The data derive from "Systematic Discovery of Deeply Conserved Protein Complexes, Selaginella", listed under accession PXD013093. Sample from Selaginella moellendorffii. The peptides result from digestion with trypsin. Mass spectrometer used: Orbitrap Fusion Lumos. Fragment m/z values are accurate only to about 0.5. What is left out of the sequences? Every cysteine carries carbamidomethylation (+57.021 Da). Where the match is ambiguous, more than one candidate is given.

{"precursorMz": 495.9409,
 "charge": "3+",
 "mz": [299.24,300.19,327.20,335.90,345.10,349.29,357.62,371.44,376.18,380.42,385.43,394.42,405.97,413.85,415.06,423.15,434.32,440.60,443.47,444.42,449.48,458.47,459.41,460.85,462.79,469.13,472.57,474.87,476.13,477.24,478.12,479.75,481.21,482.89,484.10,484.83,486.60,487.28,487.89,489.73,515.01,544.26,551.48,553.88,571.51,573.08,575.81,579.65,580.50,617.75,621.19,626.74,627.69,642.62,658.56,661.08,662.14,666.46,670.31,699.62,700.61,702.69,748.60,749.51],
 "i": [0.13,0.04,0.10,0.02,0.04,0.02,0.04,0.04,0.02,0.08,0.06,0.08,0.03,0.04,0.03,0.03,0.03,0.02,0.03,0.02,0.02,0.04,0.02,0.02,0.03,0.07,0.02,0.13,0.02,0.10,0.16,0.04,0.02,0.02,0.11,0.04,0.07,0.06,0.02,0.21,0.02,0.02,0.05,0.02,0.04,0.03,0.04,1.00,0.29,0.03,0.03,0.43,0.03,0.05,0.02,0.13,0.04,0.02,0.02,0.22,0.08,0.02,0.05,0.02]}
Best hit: SM(ox)TTHNVGALLVVK
How sure: 99%
Next best: none in contention
Formula: C64H112N18O20S | Theoretical neutral mass: 1484.8021 Da | Error: -0.8 ppm | Share of listed intensity explained: 18% | Bond coverage: 3 of 13
Fragment ions: 642.62 is y6, 699.62 is y7, 626.74 is y12++, 327.20 is y3-H2O, 700.61 is y7 M+1